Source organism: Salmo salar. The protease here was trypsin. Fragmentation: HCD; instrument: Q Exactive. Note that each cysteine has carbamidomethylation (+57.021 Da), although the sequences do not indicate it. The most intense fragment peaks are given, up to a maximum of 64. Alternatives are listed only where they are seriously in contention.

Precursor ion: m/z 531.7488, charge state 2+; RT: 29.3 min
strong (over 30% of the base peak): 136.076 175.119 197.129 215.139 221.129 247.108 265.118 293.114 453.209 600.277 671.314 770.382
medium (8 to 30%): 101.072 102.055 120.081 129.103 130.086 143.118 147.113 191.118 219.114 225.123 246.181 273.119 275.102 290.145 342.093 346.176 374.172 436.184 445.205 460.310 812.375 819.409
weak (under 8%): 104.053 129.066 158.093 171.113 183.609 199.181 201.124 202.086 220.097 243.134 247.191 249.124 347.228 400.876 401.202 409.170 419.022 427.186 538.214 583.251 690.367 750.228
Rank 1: EYVAFYDR (high, 99%)
Modifications: none | Elemental formula: C50H67N11O15 | Theoretical neutral mass: 1061.4818 Da | Mass error: +1.2 ppm | Protein's organism: Salmo salar | Residues whose order the peaks leave open: E1-Y2
Peak assignments:
ion	m/z
a1+	102.055
F immonium	120.081
Y immonium	136.076
VA-CO internal	143.118
y1-NH3+	158.093
VA internal	171.113
y1+	175.119
AF-CO internal	191.118
AF internal	219.114
a2+	265.118
y2-NH3+	273.119
b2-H2O+	275.102
y2+	290.145
b2+	293.114
b3-H2O+	374.172
y3-NH3+	436.184
b4-H2O+	445.205
y3+	453.209
y4-NH3+	583.251
y4+	600.277
y5+	671.314
y6+	770.382